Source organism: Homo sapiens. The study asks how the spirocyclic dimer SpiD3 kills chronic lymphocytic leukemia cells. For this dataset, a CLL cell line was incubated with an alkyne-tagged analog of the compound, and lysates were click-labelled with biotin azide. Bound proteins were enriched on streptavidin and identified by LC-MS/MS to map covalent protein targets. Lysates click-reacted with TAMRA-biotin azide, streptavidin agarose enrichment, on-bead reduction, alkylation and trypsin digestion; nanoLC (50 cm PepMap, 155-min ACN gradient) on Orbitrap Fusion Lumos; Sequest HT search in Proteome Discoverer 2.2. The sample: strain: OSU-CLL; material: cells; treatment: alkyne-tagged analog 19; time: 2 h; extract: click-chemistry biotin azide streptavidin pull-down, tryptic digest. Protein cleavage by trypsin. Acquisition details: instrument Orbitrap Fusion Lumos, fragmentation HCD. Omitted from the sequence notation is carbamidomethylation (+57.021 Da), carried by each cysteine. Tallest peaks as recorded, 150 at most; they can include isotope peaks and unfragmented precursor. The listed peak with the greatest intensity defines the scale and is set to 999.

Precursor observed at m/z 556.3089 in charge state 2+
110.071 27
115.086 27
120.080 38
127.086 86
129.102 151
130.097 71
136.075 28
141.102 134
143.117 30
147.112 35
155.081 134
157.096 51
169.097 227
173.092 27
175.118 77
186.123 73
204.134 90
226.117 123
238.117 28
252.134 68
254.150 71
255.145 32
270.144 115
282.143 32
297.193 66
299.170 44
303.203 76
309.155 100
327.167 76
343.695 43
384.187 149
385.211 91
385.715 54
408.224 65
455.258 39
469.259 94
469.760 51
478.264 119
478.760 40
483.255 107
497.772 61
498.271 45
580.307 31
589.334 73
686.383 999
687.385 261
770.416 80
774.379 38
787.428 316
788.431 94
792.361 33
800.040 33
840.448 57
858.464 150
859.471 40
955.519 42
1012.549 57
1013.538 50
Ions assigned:
mz,ion
147.112,y1 +K
204.134,y2 +G
303.203,y3 +V
589.334,y6 +SAQ
686.383,y7 +P
343.695,y7 2+
787.428,y8 +T
858.464,y9 +A
955.519,y10 +P
478.264,y10 2+
1012.549,y11 +G
157.096,b2 +VG
254.150,b3 +P
186.123,y2-H2O
385.211,y8-H2O 2+
840.448,y9-H2O
469.259,y10-H2O 2+
497.772,y11-H2O 2+
408.224,b5-H2O
129.102,a2
127.086,int GP-CO
141.102,int PA-CO
155.081,int GP
169.097,int PA
173.092,int AT
226.117,int GPA
252.134,int PAT-H2O
270.144,int PAT
299.170,int AQV
327.167,int GPAT
384.187,int PSAQ
483.255,int PSAQV
385.715,y8-H2O 2+ 13C
469.760,y10-H2O 2+ 13C
498.271,y11-H2O 2+ 13C
687.385,y7 13C
788.431,y8 13C
859.471,y9 13C
Leading candidate: VGPATPSAQVGK
Match confidence: very strong, 99%
Competing matches: none close
Modifications: none; Molecular formula: C48H82N14O16; Precursor mass error: -0.1 ppm; Explained intensity: 83%; Bonds covered: 9 of 11; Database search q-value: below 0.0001; From protein: Treacle protein (TCOF1, Q13428); Measured neutral mass: 1110.603 Da; Residues the ladder does not order: S7-Q9